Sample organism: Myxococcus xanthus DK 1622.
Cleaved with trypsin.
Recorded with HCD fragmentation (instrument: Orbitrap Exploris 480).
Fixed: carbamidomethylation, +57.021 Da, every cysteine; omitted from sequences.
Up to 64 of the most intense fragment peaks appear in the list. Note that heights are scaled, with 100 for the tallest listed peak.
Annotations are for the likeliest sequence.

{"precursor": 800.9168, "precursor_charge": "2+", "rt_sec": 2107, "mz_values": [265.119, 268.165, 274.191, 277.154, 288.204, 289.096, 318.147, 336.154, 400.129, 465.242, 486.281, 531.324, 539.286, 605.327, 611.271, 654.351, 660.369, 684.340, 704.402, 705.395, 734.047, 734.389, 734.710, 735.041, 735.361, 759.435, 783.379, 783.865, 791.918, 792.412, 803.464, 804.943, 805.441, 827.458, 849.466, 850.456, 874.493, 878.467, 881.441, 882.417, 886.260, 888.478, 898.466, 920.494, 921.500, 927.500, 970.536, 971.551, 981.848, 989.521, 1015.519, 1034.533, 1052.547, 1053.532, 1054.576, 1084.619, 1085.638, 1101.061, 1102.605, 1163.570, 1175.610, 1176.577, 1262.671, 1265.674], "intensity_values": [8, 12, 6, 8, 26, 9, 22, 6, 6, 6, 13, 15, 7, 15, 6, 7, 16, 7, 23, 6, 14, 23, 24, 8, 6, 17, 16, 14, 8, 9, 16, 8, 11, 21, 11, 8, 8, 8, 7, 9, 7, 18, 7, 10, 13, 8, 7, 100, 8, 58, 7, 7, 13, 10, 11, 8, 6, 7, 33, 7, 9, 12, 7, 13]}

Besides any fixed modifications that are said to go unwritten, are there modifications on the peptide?
Nope.

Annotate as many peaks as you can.
531.32 -> y5 | 660.37 -> y6 | 759.44 -> y7 | 888.48 -> y8 | 989.52 -> y9 | 1102.61 -> y10 | 1265.67 -> y11 | 336.15 -> b3 | 318.15 -> b3-H2O | 791.92 -> p-H2O++ | 792.41 -> p-H2O++ 13C

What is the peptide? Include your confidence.
FSTYLTEVEATLAR
Est. probability: 99%
Likely interfering peptide: EVDNGLATVECQLPAVVTTDLR, 3+, precursor 800.74. Ions: 288.20 -> y2 | 605.33 -> y5 | 803.46 -> y7 | 874.49 -> y8 | 971.55 -> y9